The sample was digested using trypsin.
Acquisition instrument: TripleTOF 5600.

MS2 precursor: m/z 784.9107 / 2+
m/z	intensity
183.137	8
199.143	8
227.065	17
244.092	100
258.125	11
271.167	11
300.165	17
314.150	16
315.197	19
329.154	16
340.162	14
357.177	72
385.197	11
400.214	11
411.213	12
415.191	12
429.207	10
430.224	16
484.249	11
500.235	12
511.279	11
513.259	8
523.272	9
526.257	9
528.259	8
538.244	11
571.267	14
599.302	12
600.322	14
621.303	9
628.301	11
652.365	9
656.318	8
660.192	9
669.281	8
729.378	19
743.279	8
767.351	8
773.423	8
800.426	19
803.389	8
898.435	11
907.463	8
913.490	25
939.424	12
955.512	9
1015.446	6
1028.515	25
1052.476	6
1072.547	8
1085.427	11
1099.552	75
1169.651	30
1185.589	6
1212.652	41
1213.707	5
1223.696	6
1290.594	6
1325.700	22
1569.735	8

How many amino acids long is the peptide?
Residue count: 15.

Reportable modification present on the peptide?
No, none.

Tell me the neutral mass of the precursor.
1567.807 Da [(m/z − 1.00728) × 2].

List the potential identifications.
{"DQLIADLAEAVDAPK": "very strong"}

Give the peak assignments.
227.065 b2-NH3, 244.092 b2, 315.197 y3, 357.177 b3, 430.224 y4, 511.279 y5-H2O, 523.272 b5-H2O, 600.322 y6, 656.318 b6, 729.378 y7, 800.426 y8, 913.490 y9, 1028.515 y10, 1099.552 y11, 1212.652 y12, 1325.700 y13

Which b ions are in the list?
b2, b3 and b6.

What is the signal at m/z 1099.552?
m/z 1099.552 corresponds to y11, i.e. the last 11 residues (ADLAEAVDAPK), charge 1+.

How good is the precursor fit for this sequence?
The calculated value is m/z 784.9120, and the resulting error is -1.6 ppm.